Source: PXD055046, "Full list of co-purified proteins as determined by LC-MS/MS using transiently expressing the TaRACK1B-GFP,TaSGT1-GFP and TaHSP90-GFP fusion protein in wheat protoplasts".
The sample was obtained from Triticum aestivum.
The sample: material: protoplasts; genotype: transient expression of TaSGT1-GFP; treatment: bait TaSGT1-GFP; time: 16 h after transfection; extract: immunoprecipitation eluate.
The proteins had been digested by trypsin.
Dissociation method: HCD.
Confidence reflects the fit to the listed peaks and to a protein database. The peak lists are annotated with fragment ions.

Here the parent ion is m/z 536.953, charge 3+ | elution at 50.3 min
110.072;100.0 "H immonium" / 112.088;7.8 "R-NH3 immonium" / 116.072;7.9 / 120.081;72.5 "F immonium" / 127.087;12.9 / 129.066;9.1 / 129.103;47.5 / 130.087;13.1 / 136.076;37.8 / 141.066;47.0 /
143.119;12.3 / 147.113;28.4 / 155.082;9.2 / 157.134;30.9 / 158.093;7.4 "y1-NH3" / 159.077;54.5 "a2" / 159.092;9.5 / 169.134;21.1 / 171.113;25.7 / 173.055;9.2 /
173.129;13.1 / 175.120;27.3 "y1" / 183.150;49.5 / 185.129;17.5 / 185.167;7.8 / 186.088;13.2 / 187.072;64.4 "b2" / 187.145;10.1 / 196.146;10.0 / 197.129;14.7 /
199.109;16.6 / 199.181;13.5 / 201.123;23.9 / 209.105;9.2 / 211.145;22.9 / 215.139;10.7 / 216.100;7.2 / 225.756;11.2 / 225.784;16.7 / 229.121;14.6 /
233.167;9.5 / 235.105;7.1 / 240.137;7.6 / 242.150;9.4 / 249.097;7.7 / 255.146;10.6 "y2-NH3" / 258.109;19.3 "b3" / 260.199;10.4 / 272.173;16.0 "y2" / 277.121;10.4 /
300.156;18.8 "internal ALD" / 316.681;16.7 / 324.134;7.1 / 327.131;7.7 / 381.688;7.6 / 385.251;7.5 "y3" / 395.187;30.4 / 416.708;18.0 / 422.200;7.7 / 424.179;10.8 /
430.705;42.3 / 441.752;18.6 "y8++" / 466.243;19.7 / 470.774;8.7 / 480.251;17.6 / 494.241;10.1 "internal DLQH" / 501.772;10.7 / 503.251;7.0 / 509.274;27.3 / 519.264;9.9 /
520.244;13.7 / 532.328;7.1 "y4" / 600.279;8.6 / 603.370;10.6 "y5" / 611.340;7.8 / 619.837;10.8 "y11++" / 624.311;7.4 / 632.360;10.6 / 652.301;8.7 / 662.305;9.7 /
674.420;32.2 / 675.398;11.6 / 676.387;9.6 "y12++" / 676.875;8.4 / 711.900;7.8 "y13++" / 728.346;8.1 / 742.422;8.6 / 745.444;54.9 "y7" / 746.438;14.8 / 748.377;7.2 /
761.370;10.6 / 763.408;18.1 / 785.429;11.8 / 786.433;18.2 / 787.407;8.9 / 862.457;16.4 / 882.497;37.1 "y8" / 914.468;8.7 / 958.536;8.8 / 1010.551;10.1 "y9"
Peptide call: GEALDLQHAAAFLPR
Match probability: 99%
Other possibilities: nothing close
Formula: C72H113N21O21; Calculated monoisotopic mass: 1607.8420 Da; Order taken from the database: G1-E2, D5-L6